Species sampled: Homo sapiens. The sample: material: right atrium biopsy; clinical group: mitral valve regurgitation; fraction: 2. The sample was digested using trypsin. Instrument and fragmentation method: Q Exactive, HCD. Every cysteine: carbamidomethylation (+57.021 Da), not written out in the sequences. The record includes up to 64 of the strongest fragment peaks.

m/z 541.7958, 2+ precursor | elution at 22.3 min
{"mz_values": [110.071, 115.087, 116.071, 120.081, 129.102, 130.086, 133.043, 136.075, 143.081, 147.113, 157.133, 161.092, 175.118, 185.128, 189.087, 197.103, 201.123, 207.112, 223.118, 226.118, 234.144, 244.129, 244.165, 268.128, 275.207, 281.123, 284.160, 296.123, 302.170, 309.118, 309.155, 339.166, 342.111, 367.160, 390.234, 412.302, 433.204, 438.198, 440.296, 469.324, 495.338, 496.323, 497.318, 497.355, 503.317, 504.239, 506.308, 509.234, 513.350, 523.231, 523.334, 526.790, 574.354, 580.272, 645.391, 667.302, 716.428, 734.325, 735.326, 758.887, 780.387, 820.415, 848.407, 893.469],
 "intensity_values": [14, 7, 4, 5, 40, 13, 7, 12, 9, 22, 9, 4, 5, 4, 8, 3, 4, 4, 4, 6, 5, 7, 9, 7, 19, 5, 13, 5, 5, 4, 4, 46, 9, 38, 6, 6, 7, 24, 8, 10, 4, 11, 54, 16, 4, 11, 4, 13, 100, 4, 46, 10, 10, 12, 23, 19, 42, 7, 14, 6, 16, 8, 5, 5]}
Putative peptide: EIEHALKDK 90%
Modified residues: none | Elemental formula: C47H79N13O16 | Theoretical neutral mass: 1081.5768 Da | Error: +0.3 ppm | Explained intensity: 16% | Cleavages seen: 4 of 8 | Protein match: Cell division control protein 6 homolog (CDC6, Q99741) | Residues: 540-548 | Measured neutral mass: 1081.577 Da
Assigned peaks: 129.102 y1-H2O, 147.113 y1, 110.071 immonium H, 509.234 b4, 130.086 y1-NH3, 580.272 b5, 574.354 y5, 244.129 y2-H2O, 390.234 y3, 503.317 y4